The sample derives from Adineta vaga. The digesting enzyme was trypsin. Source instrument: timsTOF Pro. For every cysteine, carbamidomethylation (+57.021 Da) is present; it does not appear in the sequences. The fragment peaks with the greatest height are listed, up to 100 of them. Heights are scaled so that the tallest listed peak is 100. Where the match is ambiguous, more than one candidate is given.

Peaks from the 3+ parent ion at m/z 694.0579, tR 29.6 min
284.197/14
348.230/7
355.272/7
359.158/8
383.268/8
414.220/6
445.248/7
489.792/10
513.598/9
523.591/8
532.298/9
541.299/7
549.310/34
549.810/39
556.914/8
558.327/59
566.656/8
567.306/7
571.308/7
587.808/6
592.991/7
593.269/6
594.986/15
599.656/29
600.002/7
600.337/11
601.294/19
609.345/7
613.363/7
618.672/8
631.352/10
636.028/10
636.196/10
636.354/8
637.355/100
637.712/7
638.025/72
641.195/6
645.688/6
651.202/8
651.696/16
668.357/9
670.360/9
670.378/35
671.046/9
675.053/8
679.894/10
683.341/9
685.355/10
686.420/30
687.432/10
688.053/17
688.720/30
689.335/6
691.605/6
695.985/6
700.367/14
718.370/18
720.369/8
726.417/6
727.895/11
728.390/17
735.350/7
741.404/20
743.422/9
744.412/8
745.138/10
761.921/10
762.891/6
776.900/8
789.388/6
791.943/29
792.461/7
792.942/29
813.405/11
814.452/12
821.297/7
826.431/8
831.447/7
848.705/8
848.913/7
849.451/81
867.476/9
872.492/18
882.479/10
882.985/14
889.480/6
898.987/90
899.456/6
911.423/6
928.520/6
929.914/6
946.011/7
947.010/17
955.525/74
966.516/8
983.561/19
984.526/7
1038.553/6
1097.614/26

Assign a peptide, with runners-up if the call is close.
AVLVDKDNKPQWKPNSLK 99%

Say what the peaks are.
558.327 is y5 | 686.420 is y6 | 872.492 is y7 | 1097.614 is y9 | 549.310 is y9^2+ | 613.363 is y10^2+ | 670.378 is y11^2+ | 727.895 is y12^2+ | 791.943 is y13^2+ | 849.451 is y14^2+ | 898.987 is y15^2+ | 955.525 is y16^2+ | 637.355 is y16^3+ | 284.197 is b3 | 383.268 is b4 | 741.404 is b7 | 983.561 is b9 | 761.921 is b13^2+ | 867.476 is b15^2+ | 541.299 is y5-17 | 947.010 is y16-17^2+ | 966.516 is b9-17 | 532.298 is b10-17^2+ | 355.272 is a4 | 688.053 is precursor-18^3+ | 359.158 is int(DKD) | 549.810 is y9^2+ isotope | 728.390 is y12^2+ isotope